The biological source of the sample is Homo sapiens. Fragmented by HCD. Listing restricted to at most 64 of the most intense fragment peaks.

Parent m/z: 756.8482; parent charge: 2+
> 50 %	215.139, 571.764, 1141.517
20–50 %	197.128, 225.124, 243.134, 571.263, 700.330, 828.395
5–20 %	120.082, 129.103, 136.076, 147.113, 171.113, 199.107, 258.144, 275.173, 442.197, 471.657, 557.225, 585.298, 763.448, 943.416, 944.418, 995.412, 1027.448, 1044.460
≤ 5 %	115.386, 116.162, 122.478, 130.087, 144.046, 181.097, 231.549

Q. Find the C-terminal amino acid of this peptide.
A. K, that is, lysine.

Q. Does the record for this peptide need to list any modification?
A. No, none to report.

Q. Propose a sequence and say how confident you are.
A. ELEPTDQDFYQK [99%]

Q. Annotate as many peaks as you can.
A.
  120.08 imm. F
  129.10 y1-18
  130.09 y1-17
  136.08 imm. Y
  147.11 y1
  171.11 int(PT-28)
  181.10 int(PT-18)
  199.11 int(PT)
  215.14 a2
  225.12 b2-18
  243.13 b2
  258.14 y2-17
  275.17 y2
  557.23 int(PTDQD)
  571.26 y9^2+
  571.76 y9^2+ isotope
  585.30 y4
  700.33 y5
  828.40 y6
  943.42 y7
  944.42 y7 isotope
  1027.45 y8-17
  1044.46 y8
  1141.52 y9